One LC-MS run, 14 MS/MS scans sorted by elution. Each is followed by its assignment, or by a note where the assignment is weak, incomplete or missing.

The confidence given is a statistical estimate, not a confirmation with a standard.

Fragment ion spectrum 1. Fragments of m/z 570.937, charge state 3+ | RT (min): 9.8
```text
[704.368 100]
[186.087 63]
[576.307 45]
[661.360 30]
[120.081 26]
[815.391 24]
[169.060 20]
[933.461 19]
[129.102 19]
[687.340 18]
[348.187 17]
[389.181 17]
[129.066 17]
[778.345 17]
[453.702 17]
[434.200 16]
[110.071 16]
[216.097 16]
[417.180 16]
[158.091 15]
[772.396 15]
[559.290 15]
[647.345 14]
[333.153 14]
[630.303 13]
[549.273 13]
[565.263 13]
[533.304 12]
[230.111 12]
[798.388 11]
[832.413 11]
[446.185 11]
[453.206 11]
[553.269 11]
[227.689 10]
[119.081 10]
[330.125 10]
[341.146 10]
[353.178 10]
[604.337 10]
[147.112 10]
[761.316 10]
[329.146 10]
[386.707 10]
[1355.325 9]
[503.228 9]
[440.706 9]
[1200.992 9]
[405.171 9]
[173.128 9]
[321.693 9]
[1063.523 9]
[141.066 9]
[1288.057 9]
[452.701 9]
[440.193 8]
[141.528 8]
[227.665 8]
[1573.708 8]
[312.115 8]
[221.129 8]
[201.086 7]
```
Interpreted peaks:
y1 147.112
y3 348.187
y5 576.307
y6 647.345
y7 704.368
y8 832.413
y9 933.461
b2 186.087
b3 333.153
b4 434.200
b7 778.345
y1-18 129.102
y5-17 559.290
y7-17 687.340
y8-17 815.391
y12-18^2 630.303
b2-17 169.060
b4-17 417.180
b5-18 503.228
b7-17 761.316
a2 158.091
prec-17^3 565.263
int. GA 129.066
int. SQ 216.097
int. TQ 230.111
int. TSQE 446.185
imm. F 120.081
Peptide call: ANFTSQETQGAGK(+43.01)NSK, probability 90%

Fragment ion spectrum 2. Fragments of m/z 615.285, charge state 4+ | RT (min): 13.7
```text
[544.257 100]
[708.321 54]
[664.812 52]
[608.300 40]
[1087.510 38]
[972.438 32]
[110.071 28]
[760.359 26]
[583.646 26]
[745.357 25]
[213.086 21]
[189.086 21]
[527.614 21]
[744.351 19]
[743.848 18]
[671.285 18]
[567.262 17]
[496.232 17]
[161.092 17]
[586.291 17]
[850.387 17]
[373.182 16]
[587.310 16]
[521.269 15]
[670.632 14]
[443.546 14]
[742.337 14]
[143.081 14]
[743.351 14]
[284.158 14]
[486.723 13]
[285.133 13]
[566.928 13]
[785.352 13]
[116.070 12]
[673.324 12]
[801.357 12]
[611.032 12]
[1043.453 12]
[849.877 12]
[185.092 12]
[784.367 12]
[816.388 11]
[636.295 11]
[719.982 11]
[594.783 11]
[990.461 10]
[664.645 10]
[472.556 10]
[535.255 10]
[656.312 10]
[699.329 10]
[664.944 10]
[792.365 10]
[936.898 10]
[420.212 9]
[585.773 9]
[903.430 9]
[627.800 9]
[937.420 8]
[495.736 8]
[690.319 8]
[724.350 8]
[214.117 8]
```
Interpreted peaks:
y4 420.212
y5 521.269
y6 608.300
y7 745.357
y7^2 373.182
y8 816.388
y9 903.430
y10 990.461
y10^2 495.736
y11 1087.510
y11^2 544.257
y12^2 594.783
y13^2 636.295
y14^2 664.812
y14^3 443.546
y15^2 708.321
y15^3 472.556
y16^2 743.848
y16^3 496.232
y17^2 801.357
y18^2 849.877
y18^3 566.928
y21^3 670.632
b2 189.086
b5 586.291
b6 673.324
b7 760.359
b9 972.438
b9^2 486.723
y11-18^2 535.255
y12-18^2 585.773
y13-17^2 627.800
y14-17^2 656.312
y15-18^2 699.329
y17-18^2 792.365
b3-18 284.158
a2 161.092
prec-17^4 611.032
int. SP 185.092
int. PD 213.086
int. FH 285.133
imm. H 110.071
y18^3+i 567.262
y16^2+i 744.351
Peptide call: STIFHSSPDASGT(-18.01)TPSSAHSTTSGR, probability 55% / STIFHSSPDASGTT(-18.01)PSSAHSTTSGR, probability 30%
Localization is not certain.

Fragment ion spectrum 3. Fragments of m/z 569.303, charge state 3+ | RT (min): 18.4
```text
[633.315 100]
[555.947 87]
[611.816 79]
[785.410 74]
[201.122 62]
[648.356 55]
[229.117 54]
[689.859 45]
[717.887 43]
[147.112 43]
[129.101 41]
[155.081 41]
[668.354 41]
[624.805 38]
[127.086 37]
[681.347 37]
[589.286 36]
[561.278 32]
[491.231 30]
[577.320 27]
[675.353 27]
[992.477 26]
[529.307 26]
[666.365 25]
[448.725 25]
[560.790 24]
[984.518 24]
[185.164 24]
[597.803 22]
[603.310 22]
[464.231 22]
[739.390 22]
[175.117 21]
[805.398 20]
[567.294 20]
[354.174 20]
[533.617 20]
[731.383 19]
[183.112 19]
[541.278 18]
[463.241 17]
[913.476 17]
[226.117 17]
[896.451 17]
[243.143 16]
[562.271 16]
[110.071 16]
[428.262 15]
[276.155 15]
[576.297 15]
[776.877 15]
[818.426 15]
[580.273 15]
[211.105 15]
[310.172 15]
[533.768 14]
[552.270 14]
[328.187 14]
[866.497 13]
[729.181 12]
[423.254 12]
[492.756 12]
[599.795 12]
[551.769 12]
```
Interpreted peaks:
y1 175.117
y4 428.262
y5 529.307
y6 666.365
y9^2 533.768
y10^2 597.803
y11^2 633.315
y12^2 689.859
y13^2 739.390
b2 229.117
b3 328.187
y6-18 648.356
y10-17^2 589.286
y11-17^2 624.805
y12-17^2 681.347
b2-18 211.105
b3-18 310.172
b4-18 423.254
a2 201.122
imm. H 110.071
Peptide call: EVVIAQNDK(+43.01)HTGPVR, probability 85%

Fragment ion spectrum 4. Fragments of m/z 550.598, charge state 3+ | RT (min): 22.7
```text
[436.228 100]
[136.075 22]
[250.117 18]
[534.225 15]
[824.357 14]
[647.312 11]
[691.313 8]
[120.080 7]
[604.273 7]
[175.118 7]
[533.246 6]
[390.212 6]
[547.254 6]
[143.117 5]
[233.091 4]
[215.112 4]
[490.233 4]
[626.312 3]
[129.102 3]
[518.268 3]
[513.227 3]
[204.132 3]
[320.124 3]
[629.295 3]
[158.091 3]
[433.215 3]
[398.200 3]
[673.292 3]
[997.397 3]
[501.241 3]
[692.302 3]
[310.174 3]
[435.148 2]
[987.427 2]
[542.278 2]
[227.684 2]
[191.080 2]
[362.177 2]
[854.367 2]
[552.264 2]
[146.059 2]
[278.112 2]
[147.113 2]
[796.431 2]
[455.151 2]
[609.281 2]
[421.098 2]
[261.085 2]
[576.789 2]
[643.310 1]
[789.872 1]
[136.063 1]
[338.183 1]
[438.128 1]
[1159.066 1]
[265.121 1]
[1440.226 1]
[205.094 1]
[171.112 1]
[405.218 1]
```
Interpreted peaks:
y1 175.118
y5 433.215
y6 490.233
y7 547.254
y8 604.273
y9 691.313
y10 854.367
y16^2 789.872
b2 171.112
b7 796.431
b10^2 552.264
b12^2 609.281
y1-17 158.091
y7-18^2 265.121
y9-18 673.292
b13-17^2 629.295
a2 143.117
int. PK(+43.01)E 398.200
int. PK(+43.01)ED 513.227
int. PK(+43.01)EDI 626.312
imm. Y 136.075
Peptide call: AVPK(+43.01)EDIYSGGGGGGSR, probability 85%

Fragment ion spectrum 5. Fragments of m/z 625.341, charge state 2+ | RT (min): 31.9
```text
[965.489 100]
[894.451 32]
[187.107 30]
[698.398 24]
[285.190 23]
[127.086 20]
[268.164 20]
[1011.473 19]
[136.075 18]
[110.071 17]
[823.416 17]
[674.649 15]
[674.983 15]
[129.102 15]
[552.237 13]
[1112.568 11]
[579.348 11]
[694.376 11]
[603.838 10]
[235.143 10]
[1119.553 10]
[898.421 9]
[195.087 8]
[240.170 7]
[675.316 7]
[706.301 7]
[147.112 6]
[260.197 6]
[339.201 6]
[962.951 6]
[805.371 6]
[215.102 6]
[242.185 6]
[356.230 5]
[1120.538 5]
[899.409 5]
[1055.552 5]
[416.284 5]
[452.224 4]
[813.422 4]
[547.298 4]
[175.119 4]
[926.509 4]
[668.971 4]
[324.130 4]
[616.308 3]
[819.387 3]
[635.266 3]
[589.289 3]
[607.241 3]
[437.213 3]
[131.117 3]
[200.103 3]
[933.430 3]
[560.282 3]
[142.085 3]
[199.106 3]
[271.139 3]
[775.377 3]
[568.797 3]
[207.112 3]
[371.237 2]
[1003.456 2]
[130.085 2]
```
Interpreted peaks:
y1 147.112
y2 260.197
y7 894.451
b2 242.185
b3 356.230
y1-18 129.102
y1-17 130.085
b3-17 339.201
b7-18^2 437.213
imm. Y 136.075
Peptide call: KLNNEYEVIK, probability 50%

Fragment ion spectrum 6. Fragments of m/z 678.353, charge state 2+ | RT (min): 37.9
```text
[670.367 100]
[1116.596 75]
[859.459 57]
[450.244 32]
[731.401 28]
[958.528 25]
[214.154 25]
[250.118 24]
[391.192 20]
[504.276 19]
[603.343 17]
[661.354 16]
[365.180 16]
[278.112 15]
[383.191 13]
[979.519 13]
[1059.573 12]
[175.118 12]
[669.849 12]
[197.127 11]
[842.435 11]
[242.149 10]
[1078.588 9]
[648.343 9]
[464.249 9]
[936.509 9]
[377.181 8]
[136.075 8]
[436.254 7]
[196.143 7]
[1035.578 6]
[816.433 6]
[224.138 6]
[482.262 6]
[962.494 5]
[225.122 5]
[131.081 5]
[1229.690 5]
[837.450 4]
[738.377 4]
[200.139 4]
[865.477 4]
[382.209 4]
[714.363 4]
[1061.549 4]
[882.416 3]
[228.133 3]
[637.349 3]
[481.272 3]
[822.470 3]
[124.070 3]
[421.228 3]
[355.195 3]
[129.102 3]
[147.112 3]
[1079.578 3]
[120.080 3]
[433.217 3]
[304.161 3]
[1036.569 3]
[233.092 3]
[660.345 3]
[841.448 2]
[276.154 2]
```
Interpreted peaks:
y1 147.112
y2 276.154
y5 637.349
y7 865.477
y8 979.519
y9 1078.588
b2 278.112
b3 377.181
y1-18 129.102
y8-17 962.494
y9-17 1061.549
a2 250.118
imm. F 120.080
imm. Y 136.075
Peptide call: NYVNGK(+43.01)TFLEK, probability 40%

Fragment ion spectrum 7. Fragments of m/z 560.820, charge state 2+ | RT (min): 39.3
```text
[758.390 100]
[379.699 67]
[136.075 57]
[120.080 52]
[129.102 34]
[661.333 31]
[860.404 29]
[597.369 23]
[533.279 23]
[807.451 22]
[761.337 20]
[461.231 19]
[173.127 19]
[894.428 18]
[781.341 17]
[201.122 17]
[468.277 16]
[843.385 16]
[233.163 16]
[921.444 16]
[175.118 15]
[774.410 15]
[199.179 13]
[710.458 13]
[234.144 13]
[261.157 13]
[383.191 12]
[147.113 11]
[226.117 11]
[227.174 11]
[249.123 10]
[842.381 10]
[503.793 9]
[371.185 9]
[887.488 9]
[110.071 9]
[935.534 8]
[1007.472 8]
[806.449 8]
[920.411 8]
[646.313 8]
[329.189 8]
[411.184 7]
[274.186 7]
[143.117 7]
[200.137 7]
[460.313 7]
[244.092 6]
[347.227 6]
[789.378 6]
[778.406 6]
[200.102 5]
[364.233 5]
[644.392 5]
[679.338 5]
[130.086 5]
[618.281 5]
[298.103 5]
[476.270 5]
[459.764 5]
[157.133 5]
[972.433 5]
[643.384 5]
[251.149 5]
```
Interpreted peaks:
y1 147.113
y2 234.144
y3 347.227
y4 460.313
y5 597.369
y6 710.458
b3 298.103
b4 411.184
b6 661.333
b7 774.410
b8 887.488
y1-18 129.102
y1-17 130.086
y8-17^2 468.277
a4 383.191
imm. H 110.071
Peptide call: (-18.01)-EGEIIHLISK, probability 70%

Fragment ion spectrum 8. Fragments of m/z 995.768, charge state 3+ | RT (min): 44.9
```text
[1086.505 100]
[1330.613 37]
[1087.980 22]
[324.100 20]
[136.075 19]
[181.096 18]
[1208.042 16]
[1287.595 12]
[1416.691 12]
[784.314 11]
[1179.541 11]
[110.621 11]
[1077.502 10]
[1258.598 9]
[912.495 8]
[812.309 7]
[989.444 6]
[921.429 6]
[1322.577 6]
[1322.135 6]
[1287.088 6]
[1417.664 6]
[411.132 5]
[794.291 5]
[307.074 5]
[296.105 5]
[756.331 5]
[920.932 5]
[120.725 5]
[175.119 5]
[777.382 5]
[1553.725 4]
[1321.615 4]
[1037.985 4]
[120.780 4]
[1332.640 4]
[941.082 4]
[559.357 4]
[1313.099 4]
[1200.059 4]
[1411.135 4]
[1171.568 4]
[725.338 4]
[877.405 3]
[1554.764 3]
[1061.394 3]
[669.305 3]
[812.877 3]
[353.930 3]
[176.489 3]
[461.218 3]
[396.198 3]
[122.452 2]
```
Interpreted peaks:
y1 175.119
y5 559.357
y8 912.495
y11 1171.568
y12 1258.598
y14 1416.691
y15 1553.725
y15^2 777.382
y16^2 812.877
y17^2 877.405
y18^2 920.932
y20^2 1037.985
y21^2 1086.505
y22^2 1179.541
y23^2 1208.042
y25^2 1287.088
y26^2 1330.613
b2 324.100
b3 411.132
b7 812.309
b14^2 784.314
y21-18^2 1077.502
y26-18^2 1321.615
b7-18 794.291
a2 296.105
prec-17^3 989.444
imm. Y 136.075
y18^2+i 921.429
y25^2+i 1287.595
Peptide call: YC(+57.02)SGTGWPSFSEAHGTSGSDESHTGILR as its M+2 isotope, probability 99%

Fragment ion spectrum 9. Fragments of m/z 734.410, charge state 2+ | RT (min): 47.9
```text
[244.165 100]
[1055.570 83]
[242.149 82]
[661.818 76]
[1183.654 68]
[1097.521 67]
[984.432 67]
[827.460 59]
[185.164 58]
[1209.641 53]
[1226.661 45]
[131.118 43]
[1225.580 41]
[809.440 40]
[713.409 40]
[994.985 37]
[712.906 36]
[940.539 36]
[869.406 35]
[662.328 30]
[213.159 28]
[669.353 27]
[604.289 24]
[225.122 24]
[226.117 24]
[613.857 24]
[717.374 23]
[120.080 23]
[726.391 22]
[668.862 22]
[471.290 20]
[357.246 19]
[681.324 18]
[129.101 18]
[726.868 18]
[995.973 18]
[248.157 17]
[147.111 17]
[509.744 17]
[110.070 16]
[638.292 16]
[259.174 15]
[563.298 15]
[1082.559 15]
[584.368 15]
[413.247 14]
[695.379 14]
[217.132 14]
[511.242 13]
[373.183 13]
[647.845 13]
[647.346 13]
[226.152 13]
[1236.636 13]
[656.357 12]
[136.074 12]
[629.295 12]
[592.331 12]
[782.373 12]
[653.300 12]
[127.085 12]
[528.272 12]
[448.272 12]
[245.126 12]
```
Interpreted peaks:
y1 147.111
y2 244.165
y3 357.246
y4 471.290
y5 584.368
y6 713.409
y7 827.460
y8 940.539
y9 1055.570
y10 1226.661
b2 242.149
b3 413.247
b4 528.272
y1-18 129.101
y2-18 226.152
y7-18 809.440
y10-17 1209.641
y11-18^2 668.862
y11-17^2 669.353
b2-17 225.122
b4-17 511.242
Peptide call: IQK(+43.01)DINELNLPK, probability 90%

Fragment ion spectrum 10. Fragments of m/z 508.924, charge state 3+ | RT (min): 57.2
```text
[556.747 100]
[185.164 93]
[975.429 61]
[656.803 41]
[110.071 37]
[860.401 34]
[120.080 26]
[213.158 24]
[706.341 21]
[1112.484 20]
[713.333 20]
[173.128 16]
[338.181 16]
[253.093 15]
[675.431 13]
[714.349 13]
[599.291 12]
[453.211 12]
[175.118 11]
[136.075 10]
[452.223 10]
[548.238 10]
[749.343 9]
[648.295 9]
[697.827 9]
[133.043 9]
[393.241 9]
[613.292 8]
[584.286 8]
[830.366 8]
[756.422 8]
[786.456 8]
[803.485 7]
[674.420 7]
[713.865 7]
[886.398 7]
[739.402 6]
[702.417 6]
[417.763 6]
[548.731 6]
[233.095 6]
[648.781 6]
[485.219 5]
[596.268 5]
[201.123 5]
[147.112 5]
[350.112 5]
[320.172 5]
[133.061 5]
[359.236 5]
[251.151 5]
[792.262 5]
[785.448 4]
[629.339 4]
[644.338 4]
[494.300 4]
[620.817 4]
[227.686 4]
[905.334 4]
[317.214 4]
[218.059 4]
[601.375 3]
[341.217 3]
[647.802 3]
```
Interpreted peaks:
y1 175.118
y2 338.181
y3 452.223
y4 599.291
y5 713.333
y6 860.401
y7 975.429
y8 1112.484
y8^2 556.747
y9^2 613.292
y10^2 656.803
y11^2 706.341
b2 213.158
y2-18 320.172
y8-17^2 548.238
y10-18^2 647.802
y10-17^2 648.295
y11-17^2 697.827
a2 185.164
int. SI-28 173.128
int. SI 201.123
int. IH 251.151
int. HD 253.093
imm. H 110.071
imm. F 120.080
imm. Y 136.075
Peptide call: LVSIHDFNFNYR, probability 99%

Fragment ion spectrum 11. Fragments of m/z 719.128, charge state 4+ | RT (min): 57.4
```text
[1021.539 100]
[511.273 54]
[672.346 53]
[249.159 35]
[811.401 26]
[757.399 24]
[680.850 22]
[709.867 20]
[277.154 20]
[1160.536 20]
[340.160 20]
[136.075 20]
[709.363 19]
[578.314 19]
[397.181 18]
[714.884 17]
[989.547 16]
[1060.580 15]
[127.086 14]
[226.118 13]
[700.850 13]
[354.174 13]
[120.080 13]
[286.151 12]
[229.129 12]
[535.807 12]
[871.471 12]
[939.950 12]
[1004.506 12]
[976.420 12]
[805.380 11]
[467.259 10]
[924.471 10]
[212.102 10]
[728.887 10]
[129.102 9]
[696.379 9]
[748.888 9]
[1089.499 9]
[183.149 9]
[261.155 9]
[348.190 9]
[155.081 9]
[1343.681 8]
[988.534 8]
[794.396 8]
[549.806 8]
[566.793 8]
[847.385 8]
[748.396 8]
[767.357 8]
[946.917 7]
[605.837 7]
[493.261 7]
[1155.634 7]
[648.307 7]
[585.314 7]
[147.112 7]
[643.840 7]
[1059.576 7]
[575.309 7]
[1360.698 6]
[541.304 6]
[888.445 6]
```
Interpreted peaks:
y1 147.112
y2 261.155
y6 696.379
y7 811.401
y9 1021.539
y9^2 511.273
y10^2 575.309
y13 1360.698
y13^2 680.850
y14^2 709.363
y18^2 888.445
b2 226.118
b3 354.174
b4 467.259
b8 871.471
b10^2 493.261
b11^2 549.806
b12 1155.634
b12^2 578.314
b13^2 643.840
b14 1343.681
b14^2 672.346
b15^2 728.887
b16^2 757.399
y1-18 129.102
y9-17 1004.506
y10-17^2 566.793
y14-17^2 700.850
b16-18^2 748.396
b16-17^2 748.888
int. GP-28 127.086
int. GP 155.081
int. GPG 212.102
int. PGGQ 340.160
int. PIDANH 648.307
y14^2+i 709.867
Peptide call: PQQLPHGLGGIGMGLGPGGQPIDANHLNK, probability 90%

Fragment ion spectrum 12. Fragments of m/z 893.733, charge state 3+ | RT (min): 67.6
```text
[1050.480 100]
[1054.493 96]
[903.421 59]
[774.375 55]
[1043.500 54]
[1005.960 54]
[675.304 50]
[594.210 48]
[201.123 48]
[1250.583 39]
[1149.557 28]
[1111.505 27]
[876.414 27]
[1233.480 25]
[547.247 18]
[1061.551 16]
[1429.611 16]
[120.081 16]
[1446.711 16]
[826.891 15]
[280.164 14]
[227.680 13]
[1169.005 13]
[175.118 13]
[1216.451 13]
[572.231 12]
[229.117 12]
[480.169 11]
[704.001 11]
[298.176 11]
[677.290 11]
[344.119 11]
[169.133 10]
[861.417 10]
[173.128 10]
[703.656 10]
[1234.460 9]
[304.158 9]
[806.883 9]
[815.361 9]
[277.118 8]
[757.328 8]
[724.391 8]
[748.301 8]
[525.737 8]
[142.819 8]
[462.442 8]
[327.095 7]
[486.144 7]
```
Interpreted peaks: no ion series assigned
Peptide call: no peptide assigned

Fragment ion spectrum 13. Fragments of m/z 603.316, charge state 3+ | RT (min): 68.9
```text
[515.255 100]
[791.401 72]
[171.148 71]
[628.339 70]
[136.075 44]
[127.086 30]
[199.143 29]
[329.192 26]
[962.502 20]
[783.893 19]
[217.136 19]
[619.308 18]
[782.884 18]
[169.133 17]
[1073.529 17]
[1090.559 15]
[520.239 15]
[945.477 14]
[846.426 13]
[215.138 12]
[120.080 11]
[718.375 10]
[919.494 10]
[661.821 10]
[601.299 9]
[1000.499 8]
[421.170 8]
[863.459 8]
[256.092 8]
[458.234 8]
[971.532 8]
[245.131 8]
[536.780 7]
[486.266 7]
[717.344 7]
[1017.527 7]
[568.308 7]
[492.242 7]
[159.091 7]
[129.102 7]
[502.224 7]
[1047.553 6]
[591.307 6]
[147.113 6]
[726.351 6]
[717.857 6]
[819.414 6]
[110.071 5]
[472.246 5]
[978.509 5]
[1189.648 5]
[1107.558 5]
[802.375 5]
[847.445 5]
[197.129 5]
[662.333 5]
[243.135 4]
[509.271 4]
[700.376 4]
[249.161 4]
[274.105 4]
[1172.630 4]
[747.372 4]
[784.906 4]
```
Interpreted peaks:
y3 329.192
y4 458.234
y5 515.255
y6 628.339
y7 791.401
y8 962.502
y9 1090.559
b2 199.143
b6 619.308
b7 718.375
b8 846.426
b9 1017.527
b9^2 509.271
y8-17 945.477
y9-17 1073.529
y9-18^2 536.780
b6-18 601.299
b9-17 1000.499
a2 171.148
int. GSE-18 256.092
int. GSE 274.105
int. GSEF 421.170
imm. F 120.080
imm. Y 136.075
Peptide call: VVGSEFVQK(+43.01)YLGEGPR, probability 90%

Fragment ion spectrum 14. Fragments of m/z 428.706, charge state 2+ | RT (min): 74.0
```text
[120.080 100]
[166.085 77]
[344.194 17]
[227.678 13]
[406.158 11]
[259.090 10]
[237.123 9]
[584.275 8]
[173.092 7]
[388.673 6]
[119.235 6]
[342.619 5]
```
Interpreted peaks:
y1 166.085
y2 237.123
b2 259.090
b3 406.158
int. TA 173.092
imm. F 120.080
Peptide call: EEFLTAF, probability 95%

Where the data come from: Origin (species): Homo sapiens. Proteomic analysis of colon biopsy tissue from ulcerative colitis patients, comparing responders and non-responders to infliximab, and severe versus mild disease without infliximab history. The aim is to identify candidate drug targets and predictors of non-response to infliximab. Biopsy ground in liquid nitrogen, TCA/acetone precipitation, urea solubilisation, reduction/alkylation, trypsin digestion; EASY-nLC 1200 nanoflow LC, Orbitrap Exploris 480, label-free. The sample: material: colon biopsy tissue; clinical group: severe ulcerative colitis; treatment: none (no infliximab history). For digestion, trypsin was used. How were the spectra acquired? On Orbitrap Exploris 480, using HCD.